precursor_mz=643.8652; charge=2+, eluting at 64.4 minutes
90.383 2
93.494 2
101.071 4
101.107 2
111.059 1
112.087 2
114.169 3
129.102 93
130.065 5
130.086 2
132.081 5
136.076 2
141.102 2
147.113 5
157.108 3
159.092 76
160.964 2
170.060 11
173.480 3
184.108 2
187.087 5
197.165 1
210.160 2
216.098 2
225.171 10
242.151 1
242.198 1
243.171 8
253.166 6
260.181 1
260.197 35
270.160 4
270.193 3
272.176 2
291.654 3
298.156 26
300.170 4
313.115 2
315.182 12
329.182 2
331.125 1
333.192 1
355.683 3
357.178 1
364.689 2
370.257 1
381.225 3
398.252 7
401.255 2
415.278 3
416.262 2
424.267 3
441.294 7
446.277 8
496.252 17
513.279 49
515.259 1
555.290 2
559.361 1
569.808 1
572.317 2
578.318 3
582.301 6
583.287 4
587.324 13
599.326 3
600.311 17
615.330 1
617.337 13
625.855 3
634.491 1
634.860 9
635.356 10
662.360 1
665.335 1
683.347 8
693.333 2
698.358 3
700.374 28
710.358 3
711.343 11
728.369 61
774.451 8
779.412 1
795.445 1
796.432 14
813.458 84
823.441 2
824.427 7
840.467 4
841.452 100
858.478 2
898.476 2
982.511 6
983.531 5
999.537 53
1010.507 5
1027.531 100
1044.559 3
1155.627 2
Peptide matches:
1. RLQDSQLWKL, 0.99
Formula: C58H95N17O16; Mass error: +1.2 ppm; Bond coverage: 8 of 9
Assigned peaks: 101.071 imm(Q); 101.107 imm(K); 112.087 imm(R-NH3); 159.092 imm(W); 216.098 SQ internal; 242.151 LQ internal; 242.198 a2; 243.171 y2-NH3; 253.166 b2-NH3; 260.197 y2; 270.193 b2; 272.176 LW-CO internal; 291.654 b5-H2O 2+; 300.170 LW internal; 313.115 QDS-H2O internal; 315.182 WK internal; 329.182 SQL internal; 331.125 QDS internal; 355.683 b6-H2O 2+; 357.178 LQD internal; 364.689 b6 2+; 370.257 a3; 381.225 b3-NH3; 398.252 b3; 446.277 y3; 496.252 b4-NH3; 513.279 b4; 515.259 SQLW internal; 559.361 y4; 569.808 b9-NH3 2+; 572.317 a5; 578.318 b9 2+; 582.301 b5-H2O; 583.287 b5-NH3; 600.311 b5; 634.860 precursor-H2O 2+; 635.356 precursor-NH3 2+; 700.374 a6; 710.358 b6-H2O; 711.343 b6-NH3; 728.369 b6; 774.451 y6; 813.458 a7; 823.441 b7-H2O; 824.427 b7-NH3; 841.452 b7; 999.537 a8; 1010.507 b8-NH3; 1027.531 b8; 1155.627 b9

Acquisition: Taxonomy: Homo sapiens. Recorded for this sample: run type: fraction series; strain: SK-N-MC expressing HLA-A*02:01; material: cells; health: Ewing sarcoma; treatment: interferon gamma; dose: 100 IU/mL; time: 24 h; extract: HLA class I peptides (bb7.2 immunoprecipitation); fraction: 6. Protease digestion: not performed. Acquisition details: instrument Orbitrap Fusion, fragmentation HCD.